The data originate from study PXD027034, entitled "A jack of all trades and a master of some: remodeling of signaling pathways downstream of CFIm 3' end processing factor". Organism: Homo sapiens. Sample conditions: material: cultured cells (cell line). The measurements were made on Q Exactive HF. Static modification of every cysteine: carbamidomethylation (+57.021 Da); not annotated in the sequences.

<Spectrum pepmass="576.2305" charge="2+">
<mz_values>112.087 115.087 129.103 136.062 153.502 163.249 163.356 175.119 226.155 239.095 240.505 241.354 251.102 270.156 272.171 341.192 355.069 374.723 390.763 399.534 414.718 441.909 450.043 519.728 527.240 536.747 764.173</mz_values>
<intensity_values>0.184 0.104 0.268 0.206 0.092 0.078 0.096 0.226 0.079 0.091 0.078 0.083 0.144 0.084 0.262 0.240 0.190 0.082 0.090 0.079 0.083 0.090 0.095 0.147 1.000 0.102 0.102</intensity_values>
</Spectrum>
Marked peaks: -
Peptide call: no confident match